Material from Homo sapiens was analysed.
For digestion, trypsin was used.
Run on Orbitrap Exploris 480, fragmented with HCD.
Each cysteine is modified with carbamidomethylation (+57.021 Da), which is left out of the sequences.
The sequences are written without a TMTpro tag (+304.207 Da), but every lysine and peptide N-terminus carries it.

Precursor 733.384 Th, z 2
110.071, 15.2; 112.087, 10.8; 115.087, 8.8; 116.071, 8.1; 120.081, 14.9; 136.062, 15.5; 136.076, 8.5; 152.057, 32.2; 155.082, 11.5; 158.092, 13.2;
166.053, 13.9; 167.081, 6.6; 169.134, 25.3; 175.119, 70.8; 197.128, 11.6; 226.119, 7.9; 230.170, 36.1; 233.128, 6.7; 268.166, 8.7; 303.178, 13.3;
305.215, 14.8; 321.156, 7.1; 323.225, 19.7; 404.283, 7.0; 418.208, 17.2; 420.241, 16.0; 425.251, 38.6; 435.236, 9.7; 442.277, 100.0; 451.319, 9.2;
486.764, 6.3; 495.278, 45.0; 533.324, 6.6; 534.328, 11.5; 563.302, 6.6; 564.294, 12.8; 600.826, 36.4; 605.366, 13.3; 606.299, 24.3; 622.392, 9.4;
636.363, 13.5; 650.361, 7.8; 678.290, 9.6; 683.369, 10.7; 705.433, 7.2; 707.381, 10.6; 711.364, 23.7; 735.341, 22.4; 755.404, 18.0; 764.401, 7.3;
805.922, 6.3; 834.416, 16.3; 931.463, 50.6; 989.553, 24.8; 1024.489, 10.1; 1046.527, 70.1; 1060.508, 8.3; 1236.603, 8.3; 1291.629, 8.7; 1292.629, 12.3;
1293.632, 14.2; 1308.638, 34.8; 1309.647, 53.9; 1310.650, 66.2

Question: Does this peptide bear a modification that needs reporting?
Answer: None to report.

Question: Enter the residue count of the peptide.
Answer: A total of 11 residues.

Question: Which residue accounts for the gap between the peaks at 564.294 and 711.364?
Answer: Gap: 147.070 | Match: phenylalanine (F) | Residue mass: 147.068

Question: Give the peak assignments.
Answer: 112.087 -> Imm-R-NH3; 120.081 -> Imm-F; 158.092 -> y1-NH3; 175.119 -> y1; 268.166 -> internal PGL; 305.215 -> whole tag; 420.241 -> b1; 425.251 -> y4-NH3; 442.277 -> y4; 564.294 -> b3; 683.369 -> a4; 711.364 -> b4; 755.404 -> y7; 1024.489 -> b7; 1046.527 -> y10

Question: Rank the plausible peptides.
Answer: DGSFPSEPGLR
Probability: 0.99
Other candidates: none in contention

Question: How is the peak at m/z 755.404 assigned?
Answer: The identity of the m/z 755.404 peak is y7: the last 7 residues (PSEPGLR), charge 1+.

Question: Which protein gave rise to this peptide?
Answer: Cdc42 effector protein 1 (CDC42EP1, Q00587), residues 178 to 188.